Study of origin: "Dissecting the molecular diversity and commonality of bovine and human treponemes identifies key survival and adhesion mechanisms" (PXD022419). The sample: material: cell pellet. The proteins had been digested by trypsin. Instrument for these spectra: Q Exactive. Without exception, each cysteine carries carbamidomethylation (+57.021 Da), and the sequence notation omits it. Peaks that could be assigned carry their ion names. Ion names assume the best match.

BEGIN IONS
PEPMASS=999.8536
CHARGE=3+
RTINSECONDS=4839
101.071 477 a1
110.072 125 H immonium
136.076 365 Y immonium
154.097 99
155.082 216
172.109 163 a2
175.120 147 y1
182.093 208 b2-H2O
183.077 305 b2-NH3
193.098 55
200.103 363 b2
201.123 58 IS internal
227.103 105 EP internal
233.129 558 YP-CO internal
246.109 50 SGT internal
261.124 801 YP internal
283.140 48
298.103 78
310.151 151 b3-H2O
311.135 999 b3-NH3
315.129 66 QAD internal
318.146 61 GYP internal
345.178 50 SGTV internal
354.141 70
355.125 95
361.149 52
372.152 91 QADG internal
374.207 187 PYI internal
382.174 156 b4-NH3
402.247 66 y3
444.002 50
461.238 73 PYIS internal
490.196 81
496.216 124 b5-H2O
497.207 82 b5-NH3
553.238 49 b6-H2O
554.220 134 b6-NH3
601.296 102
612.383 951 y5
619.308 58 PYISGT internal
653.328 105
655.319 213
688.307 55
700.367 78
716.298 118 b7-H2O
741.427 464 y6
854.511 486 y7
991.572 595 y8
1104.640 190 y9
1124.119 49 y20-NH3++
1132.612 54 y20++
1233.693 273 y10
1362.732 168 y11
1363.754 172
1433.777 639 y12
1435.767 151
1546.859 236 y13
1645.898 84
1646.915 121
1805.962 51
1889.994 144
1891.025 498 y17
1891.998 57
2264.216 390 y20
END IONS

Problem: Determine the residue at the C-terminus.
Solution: Arginine, R.

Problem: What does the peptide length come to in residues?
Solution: Length: 27 residues.

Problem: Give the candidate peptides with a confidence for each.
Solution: QAQADGYPYISGTVIAEELHLEPIQVR
Est. probability: 0.99

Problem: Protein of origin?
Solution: Redox-sensing transcriptional repressor Rex (rex, A0AA87TDX8, Treponema medium), residues 24 to 50.

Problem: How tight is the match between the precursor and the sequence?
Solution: The calculated m/z equals 999.8487; accordingly, the error equals +4.9 ppm.

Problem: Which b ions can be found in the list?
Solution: b2.